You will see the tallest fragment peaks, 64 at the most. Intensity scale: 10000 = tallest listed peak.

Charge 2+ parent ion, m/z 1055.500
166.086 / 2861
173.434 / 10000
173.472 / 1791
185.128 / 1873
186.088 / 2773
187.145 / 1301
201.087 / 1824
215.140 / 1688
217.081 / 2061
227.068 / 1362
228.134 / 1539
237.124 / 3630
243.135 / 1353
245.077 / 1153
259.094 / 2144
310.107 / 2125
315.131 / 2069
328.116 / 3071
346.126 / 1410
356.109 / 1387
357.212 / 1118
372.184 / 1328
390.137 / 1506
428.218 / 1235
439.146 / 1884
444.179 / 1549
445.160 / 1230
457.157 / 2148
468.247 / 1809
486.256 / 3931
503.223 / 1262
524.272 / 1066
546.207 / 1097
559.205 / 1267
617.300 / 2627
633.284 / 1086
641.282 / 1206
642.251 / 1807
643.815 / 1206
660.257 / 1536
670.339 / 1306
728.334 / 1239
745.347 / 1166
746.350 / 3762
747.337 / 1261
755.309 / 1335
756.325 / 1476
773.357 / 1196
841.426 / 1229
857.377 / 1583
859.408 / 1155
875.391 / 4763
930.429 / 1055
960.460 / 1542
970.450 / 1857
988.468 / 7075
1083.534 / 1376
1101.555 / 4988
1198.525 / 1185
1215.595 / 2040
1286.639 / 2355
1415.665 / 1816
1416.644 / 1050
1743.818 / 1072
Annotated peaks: y1 = 166.086, y2 = 237.124, b3 = 357.212, b4 = 486.256, b5 = 617.300, b6 = 746.350, b7 = 875.391, b8 = 988.468, b9 = 1101.555, b10 = 1215.595, b11 = 1286.639, b11(2+) = 643.815, b12 = 1415.665, b4-18 = 468.247, b6-18 = 728.334, b7-18 = 857.377, b8-18 = 970.450, b9-18 = 1083.534, int(NAE) = 315.131, int(EDT-18) = 328.116, int(EDT) = 346.126, int(EME) = 390.137, int(LNAE) = 428.218, int(AEED) = 445.160
Matches:
1) LDKEMEELLNAEEDTIAF 0.99
Modified residues: none | Calculated mass: 2108.9824 Da | Explained intensity: 47% | Bond coverage: 12 of 17 | Species: Fusobacterium nucleatum | Neutral mass: 2108.985 Da | Residues the ladder does not order: L1-K3, E13-I16

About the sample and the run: Species: Fusobacterium nucleatum subsp. nucleatum ATCC 23726. Sample conditions: strain: ATCC 23726. Protease: trypsin. Instrument: Orbitrap Fusion; fragmentation: HCD.